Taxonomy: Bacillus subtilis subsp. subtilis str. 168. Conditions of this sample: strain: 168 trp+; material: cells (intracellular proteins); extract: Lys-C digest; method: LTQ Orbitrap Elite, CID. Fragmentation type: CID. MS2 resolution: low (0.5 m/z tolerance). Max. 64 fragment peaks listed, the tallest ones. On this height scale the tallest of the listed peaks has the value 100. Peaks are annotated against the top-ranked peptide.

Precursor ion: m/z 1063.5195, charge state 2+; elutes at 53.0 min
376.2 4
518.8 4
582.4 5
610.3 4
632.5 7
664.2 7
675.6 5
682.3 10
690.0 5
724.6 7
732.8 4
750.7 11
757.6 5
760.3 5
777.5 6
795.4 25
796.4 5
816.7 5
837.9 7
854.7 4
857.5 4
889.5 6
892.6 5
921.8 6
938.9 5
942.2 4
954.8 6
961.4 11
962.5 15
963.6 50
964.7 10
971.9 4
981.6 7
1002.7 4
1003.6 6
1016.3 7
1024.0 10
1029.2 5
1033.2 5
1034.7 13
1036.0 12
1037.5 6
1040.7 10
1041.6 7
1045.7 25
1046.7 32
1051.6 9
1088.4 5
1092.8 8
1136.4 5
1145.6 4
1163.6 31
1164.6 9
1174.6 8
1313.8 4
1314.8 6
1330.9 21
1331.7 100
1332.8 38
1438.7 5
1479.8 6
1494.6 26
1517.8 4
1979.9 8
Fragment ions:
| m/z | ion |
|---|---|
| 963.6 | y9 |
| 1034.7 | y10 |
| 1331.7 | y13 |
| 1494.6 | y14 |
| 632.5 | b5 |
| 795.4 | b6 |
| 892.6 | b7 |
| 1092.8 | b9 |
| 1163.6 | b10 |
| 1517.8 | b14 |
| 1979.9 | b18 |
| 1313.8 | y13-H2O |
| 1314.8 | y13-NH3 |
| 777.5 | b6-H2O |
| 1003.6 | b8-H2O |
| 1145.6 | b10-H2O |
| 796.4 | b6 M+1 |
| 964.7 | y9 M+1 |
| 1164.6 | b10 M+1 |
| 1332.8 | y13 M+1 |
Assignment: IEFELYPEAAPGTVAN(deam)FEK
Confidence in the match: 0.95
Modified residues: deamidation on N16 | Chemical formula: C99H144N20O32 | Theoretical neutral mass: 2125.0256 Da | Matched intensity: 52% | Cleavages seen: 7 of 18 | Measured neutral mass: 2125.024 Da | Order not shown by the fragments: I1-L5, E8-A9, P11-V14, A15-E18